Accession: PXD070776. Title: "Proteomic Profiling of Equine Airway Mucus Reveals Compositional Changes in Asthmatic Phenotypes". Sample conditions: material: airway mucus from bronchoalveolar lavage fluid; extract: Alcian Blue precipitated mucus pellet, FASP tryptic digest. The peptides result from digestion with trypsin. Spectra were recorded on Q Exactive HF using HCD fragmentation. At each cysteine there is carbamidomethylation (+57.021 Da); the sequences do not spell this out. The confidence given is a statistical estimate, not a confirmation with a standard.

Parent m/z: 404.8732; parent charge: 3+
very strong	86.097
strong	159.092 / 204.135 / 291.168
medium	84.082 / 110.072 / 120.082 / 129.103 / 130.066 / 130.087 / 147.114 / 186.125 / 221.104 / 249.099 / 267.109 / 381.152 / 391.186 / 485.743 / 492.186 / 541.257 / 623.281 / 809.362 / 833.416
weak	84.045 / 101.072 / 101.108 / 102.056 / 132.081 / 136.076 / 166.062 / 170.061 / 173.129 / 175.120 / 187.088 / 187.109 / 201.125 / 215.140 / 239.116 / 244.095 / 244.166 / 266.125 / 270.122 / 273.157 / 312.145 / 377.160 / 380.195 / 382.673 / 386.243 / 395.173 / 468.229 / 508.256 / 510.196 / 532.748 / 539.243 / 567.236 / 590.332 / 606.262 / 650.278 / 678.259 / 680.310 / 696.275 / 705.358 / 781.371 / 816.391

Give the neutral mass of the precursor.
1211.598 Da, i.e. (m/z − 1.00728) × 3.

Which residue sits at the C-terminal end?
That is lysine (K).

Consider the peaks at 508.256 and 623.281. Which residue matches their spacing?
Between the peaks lies a gap of 115.025, matching aspartate (D), for which the residue mass is 115.027.

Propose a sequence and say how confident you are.
  IQ[+0.9840]HQDWLSGK (prob. 98%)

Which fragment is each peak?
{"84.05": "immonium Q-NH3", "84.08": "immonium K-NH3", "86.10": "immonium L/I", "101.07": "immonium Q", "101.11": "immonium K", "110.07": "immonium H", "129.10": "y1-H2O+", "130.09": "y1-NH3+", "147.11": "y1+", "159.09": "immonium W", "173.13": "int LS-CO", "186.13": "y2-H2O+", "187.11": "y2-NH3+", "201.13": "int LS", "204.14": "y2+", "215.14": "a2+", "239.12": "int Q[+0.9840]H-CO", "244.10": "int QD", "266.13": "int HQ", "267.11": "int Q[+0.9840]H", "273.16": "y3-H2O+", "291.17": "y3+", "312.15": "b5++", "380.20": "b3+", "381.15": "int HQD", "386.24": "y4-H2O+", "485.74": "y8++", "508.26": "b4+", "510.20": "int Q[+0.9840]HQD", "541.26": "y9-H2O++", "567.24": "int HQDW", "590.33": "y5+", "623.28": "b5+", "705.36": "y6+", "781.37": "a6+", "809.36": "b6+", "816.39": "y7-NH3+", "833.42": "y7+"}

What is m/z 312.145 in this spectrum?
The identity of the m/z 312.145 peak is b5++: the first 5 residues (IQHQD), charge 2+.

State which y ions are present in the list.
y1, y2, y3, y5, y6, y7 and y8.

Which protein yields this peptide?
Immunoglobulin gamma 1 heavy chain constant region (IGHC1, Q95M34), residues 196 to 205 (not unique: other genes encoding it, 1).

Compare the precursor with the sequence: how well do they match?
The computed m/z is 404.8718; the error is therefore +3.5 ppm.